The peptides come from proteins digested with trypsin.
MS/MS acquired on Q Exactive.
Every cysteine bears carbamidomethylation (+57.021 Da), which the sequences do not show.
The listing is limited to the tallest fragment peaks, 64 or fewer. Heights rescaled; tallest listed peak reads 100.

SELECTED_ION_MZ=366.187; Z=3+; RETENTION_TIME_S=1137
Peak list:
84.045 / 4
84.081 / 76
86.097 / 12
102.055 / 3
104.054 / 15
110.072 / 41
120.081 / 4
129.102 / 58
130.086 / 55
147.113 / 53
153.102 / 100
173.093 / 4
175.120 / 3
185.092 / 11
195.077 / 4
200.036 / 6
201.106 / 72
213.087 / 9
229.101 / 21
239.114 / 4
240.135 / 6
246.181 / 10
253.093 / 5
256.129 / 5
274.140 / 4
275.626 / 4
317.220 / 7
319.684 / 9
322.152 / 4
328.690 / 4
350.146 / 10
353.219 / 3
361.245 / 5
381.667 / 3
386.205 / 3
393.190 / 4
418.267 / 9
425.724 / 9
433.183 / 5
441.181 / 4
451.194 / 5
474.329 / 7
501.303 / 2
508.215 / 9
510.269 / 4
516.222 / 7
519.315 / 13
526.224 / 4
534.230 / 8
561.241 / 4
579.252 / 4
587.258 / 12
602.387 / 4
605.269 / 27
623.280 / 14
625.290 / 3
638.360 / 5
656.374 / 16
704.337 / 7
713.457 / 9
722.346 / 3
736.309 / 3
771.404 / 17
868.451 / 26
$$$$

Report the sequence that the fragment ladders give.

Taking the precursor at m/z 366.187 with its charge of 3+, we get a neutral mass of 1095.539 Da.

Reading the y ions from the C-terminus, with water plus a proton (19.018) as the start:
y1 147.113: +128.095 = K
y2 246.181: +99.068 = V
y3 317.220: +71.039 = A
y4 418.267: +101.047 = T
y5 519.315: +101.048 = T
y6 656.374: +137.059 = H
y7 771.404: +115.030 = D
y8 868.451: +97.047 = P
From the last y ion to the intact peptide (MH+): 228.10 = a gap (could be D + L/I, or E + V, or M + P, or N + N, in either order)

b-ion ladder, read starting at the N-terminus, from a single proton (1.007):
b2 229.101: +228.094 = a gap (could be D + L/I, or E + V, or M + P, or N + N, in either order)
b4 441.181: +212.080 = a gap (could be D + P, in either order)

Sequence with mass gaps: [228.094]PDHTTAVK.

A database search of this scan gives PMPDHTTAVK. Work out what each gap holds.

PM accounts for the 228.094 gap (calc. 228.093).
Its calculated mass is 1095.538 Da, and the precursor gives 1095.539.

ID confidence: high, 99%
Fragment matches: y1 at 147.113 | y2 at 246.181 | y3 at 317.220 | y4 at 418.267 | y5 at 519.315 | y6 at 656.374 | y6 2+ at 328.690 | y7 at 771.404 | y7 2+ at 386.205 | y8 at 868.451 | b2 at 229.101 | b4 at 441.181 | y1-H2O at 129.102 | y1-NH3 at 130.086 | y5-H2O at 501.303 | y6-H2O at 638.360 | y6-H2O 2+ at 319.684 | y8-H2O 2+ at 425.724 | b7-H2O 2+ at 381.667 | a2 at 201.106 | internal TA at 173.093 | internal PD-CO at 185.092 | internal PD at 213.087 | internal HT at 239.114 | internal DH at 253.093 | internal TTA-H2O at 256.129 | internal TTA at 274.140 | internal PDH at 350.146 | internal PDHT at 451.194 | internal PDHTTA at 623.280 | imm K-NH3 at 84.081 | imm M at 104.054 | imm H at 110.072